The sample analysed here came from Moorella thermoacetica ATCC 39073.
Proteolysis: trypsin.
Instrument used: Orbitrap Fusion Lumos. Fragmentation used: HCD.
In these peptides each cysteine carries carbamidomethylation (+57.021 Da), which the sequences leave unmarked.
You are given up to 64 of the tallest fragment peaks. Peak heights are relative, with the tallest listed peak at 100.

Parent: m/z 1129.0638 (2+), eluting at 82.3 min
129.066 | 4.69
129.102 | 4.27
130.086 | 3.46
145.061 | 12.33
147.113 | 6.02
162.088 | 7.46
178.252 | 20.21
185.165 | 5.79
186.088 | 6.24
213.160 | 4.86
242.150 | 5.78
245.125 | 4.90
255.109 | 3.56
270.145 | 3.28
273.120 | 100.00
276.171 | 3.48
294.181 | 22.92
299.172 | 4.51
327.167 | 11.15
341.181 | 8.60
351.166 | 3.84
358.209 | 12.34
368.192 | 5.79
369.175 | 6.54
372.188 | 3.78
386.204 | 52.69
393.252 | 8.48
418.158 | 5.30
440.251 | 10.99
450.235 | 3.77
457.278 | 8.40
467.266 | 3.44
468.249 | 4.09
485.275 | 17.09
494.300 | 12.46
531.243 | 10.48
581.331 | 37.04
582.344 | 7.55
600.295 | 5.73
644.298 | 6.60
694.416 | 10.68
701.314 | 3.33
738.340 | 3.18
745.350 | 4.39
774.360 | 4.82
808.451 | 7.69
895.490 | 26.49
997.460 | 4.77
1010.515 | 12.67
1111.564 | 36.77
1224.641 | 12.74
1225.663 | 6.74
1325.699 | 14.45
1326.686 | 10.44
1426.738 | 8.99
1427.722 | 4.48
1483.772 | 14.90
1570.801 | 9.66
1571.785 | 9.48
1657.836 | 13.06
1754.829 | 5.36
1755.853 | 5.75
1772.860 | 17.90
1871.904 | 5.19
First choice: SGQLVDSSGTTITDSNISTVFK
Confidence in the match: 99%
PTMs: none
Molecular formula: C95H157N25O38
Share of listed intensity explained: 79%
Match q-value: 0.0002
Protein match: Copper amine oxidase-like protein (Moth_2343, Q2RG10)
Location: 230-251
Cleavage: one end was not made by the enzyme
Residues whose order the peaks leave open: S1-G2
Fragment annotation:
129.066 | 4.69 <?>
129.102 | 4.27 <y1-H2O+>
130.086 | 3.46 <y1-NH3+>
145.061 | 12.33 <b2+>
147.113 | 6.02 <y1+>
162.088 | 7.46 <?>
178.252 | 20.21 <?>
185.165 | 5.79 <int(LV-CO)>
186.088 | 6.24 <int(GQ)>
213.160 | 4.86 <int(LV)>
242.150 | 5.78 <int(QL)>
245.125 | 4.90 <a3+>
255.109 | 3.56 <b3-H2O+>
270.145 | 3.28 <?>
273.120 | 100.00 <b3+>
276.171 | 3.48 <y2-H2O+>
294.181 | 22.92 <y2+>
299.172 | 4.51 <int(GQL)>
327.167 | 11.15 <?>
341.181 | 8.60 <?>
351.166 | 3.84 <?>
358.209 | 12.34 <a4+>
368.192 | 5.79 <b4-H2O+>
369.175 | 6.54 <b4-NH3+>
372.188 | 3.78 <?>
386.204 | 52.69 <b4+>
393.252 | 8.48 <y3+>
418.158 | 5.30 <int(TDSN)>
440.251 | 10.99 <?>
450.235 | 3.77 <?>
457.278 | 8.40 <a5+>
467.266 | 3.44 <b5-H2O+>
468.249 | 4.09 <b5-NH3+>
485.275 | 17.09 <b5+>
494.300 | 12.46 <y4+>
531.243 | 10.48 <?>
581.331 | 37.04 <y5+>
582.344 | 7.55 <?>
600.295 | 5.73 <b6+>
644.298 | 6.60 <?>
694.416 | 10.68 <y6+>
701.314 | 3.33 <?>
738.340 | 3.18 <?>
745.350 | 4.39 <?>
774.360 | 4.82 <b8+>
808.451 | 7.69 <y7+>
895.490 | 26.49 <y8+>
997.460 | 4.77 <?>
1010.515 | 12.67 <y9+>
1111.564 | 36.77 <y10+>
1224.641 | 12.74 <y11+>
1225.663 | 6.74 <?>
1325.699 | 14.45 <y12+>
1326.686 | 10.44 <?>
1426.738 | 8.99 <y13+>
1427.722 | 4.48 <?>
1483.772 | 14.90 <y14+>
1570.801 | 9.66 <y15+>
1571.785 | 9.48 <?>
1657.836 | 13.06 <y16+>
1754.829 | 5.36 <y17-H2O+>
1755.853 | 5.75 <y17-NH3+>
1772.860 | 17.90 <y17+>
1871.904 | 5.19 <y18+>